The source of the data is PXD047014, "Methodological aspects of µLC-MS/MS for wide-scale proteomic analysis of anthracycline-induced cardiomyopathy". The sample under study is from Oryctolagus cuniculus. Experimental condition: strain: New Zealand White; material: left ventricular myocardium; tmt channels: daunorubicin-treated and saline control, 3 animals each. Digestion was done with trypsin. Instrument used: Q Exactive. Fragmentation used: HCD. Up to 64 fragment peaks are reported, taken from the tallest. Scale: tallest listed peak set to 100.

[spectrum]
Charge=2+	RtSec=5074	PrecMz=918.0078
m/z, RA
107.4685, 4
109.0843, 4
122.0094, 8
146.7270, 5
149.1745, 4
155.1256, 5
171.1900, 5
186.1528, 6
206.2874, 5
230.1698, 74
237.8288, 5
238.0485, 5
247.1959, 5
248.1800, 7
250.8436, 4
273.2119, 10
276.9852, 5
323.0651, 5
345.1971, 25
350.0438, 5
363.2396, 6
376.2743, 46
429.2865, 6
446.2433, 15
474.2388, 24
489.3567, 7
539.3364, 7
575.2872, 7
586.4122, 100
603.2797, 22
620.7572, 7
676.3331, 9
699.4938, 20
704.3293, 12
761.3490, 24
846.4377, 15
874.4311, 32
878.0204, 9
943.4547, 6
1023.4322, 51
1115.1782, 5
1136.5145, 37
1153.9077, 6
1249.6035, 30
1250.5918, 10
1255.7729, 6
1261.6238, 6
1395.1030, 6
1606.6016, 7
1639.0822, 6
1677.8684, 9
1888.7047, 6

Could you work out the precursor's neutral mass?
1834.001 Da, from (m/z − 1.00728) × 2.

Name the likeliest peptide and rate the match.
[+229.1629]-DEETGLC[+45.9877]LLPLK[+229.1629]
How sure: 0.99

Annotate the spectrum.
230.17 → tag ion
345.20 → b1
376.27 → y1
446.24 → a2
474.24 → b2
489.36 → y2
575.29 → a3
586.41 → y3
603.28 → b3
676.33 → a4
699.49 → y4
704.33 → b4
761.35 → b5
846.44 → a6
874.43 → b6
1023.43 → b7
1136.51 → b8
1249.60 → b9

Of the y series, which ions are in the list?
y1, y2, y3 and y4.

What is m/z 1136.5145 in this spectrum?
m/z 1136.5145 is due to b8, that is, the first 8 residues (DEETGLCL), charge 1+.

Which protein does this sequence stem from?
Desmoplakin (DSP, G1T4V7), residues 2375 to 2386.